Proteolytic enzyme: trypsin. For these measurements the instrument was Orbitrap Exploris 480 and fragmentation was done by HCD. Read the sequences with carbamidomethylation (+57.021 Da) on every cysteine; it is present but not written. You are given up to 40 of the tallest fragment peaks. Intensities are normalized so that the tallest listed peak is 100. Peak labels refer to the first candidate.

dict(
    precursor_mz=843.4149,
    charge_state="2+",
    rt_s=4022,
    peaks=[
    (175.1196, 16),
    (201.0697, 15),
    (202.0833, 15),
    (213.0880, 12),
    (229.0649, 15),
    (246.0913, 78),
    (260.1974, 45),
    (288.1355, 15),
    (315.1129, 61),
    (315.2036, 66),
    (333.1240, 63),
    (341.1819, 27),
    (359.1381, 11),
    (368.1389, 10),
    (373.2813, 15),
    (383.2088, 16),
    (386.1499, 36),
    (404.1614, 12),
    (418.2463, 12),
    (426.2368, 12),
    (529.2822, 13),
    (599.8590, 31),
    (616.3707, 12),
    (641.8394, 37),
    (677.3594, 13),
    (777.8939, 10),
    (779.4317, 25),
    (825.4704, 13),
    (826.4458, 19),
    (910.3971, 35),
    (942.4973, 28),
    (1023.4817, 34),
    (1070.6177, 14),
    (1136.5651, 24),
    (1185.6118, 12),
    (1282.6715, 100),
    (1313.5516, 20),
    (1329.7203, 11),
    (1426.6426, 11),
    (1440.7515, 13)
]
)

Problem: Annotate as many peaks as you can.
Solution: 202.0833 -> int NS, 213.0880 -> int PD, 229.0649 -> b2-NH3, 246.0913 -> b2, 260.1974 -> y2, 315.1129 -> b3-H2O, 333.1240 -> b3, 341.1819 -> int PDK, 373.2813 -> y3, 386.1499 -> b4-H2O, 404.1614 -> b4, 616.3707 -> y5, 641.8394 -> y10²⁺, 677.3594 -> y11²⁺, 777.8939 -> y13²⁺, 779.4317 -> y6, 942.4973 -> y7, 1185.6118 -> y9, 1282.6715 -> y10, 1313.5516 -> b11, 1426.6426 -> b12, 1440.7515 -> y12

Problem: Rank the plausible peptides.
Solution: {"MNSAPDKYYNELIK": "almost certain, 99%"}

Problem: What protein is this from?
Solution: GB1/RHD3-type G domain-containing protein (101737960, A0A8R2ANI8), residues 723 to 736 (other genes whose proteins hold it: 1).

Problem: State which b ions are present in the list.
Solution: b2, b3, b4, b11 and b12.

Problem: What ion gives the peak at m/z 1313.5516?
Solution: The identity of the m/z 1313.5516 peak is b11: the first 11 residues (MNSAPDKYYNE), charge 1+.

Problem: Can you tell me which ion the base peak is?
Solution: The identity of the m/z 1282.6715 peak is y10: the last 10 residues (PDKYYNELIK), charge 1+.